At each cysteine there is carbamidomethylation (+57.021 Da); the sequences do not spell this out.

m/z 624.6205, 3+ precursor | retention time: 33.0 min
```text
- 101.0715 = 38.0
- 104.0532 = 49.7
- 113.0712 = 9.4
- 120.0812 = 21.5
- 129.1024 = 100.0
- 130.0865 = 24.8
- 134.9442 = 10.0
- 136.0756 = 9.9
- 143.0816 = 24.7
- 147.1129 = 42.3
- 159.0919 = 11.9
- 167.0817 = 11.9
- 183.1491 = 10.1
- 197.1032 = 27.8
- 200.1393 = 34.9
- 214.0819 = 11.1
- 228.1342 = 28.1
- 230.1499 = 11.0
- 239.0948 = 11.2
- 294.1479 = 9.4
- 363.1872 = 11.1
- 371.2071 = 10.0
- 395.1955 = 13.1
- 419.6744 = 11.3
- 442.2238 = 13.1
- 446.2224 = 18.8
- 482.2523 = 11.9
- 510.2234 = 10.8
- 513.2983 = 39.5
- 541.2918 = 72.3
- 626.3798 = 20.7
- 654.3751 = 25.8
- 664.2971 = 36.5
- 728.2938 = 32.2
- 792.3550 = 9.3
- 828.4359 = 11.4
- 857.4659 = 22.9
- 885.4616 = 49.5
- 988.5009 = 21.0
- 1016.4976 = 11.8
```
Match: GRPMVISSGMQSMDTM[Oxidation]K
Reliability: very high, 99%
Molecular formula: C74H130N22O26S4
Theoretical neutral mass: 1870.8409 Da
Mass error: -0.7 ppm
Cleavages seen: 12 of 16
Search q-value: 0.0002
Protein: N-acetylneuraminate-9-phosphate synthase (Nans, Q99J77)
Taxon: Mus musculus
Observed mass: 1870.840 Da
Fragment matches:
  147.1129 y1
  294.1479 y2
  395.1955 y3
  510.2234 y4
  728.2938 y6
  442.2238 b4
  541.2918 b5
  654.3751 b6
  371.2071 b7++
  828.4359 b8
  885.4616 b9
  1016.4976 b10
  129.1024 y1-H2O
  130.0865 y1-NH3
  230.1499 y2-CH4SO
  446.2224 y4-CH4SO
  664.2971 y6-CH4SO
  792.3550 y7-CH4SO
  419.6744 y7-H2O++
  197.1032 b2-NH3
  513.2983 a5
  626.3798 a6
  857.4659 a9
  988.5009 a10
  101.0715 Imm-Q
  104.0532 Imm-M

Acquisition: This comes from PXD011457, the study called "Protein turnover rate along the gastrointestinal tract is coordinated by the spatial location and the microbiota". Derived from Mus musculus. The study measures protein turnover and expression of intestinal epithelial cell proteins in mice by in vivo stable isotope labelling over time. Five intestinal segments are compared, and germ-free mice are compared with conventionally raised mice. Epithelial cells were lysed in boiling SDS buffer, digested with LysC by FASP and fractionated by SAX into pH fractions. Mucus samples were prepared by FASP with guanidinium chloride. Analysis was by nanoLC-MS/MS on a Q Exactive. Sample conditions: treatment: germ-free. These are HCD spectra.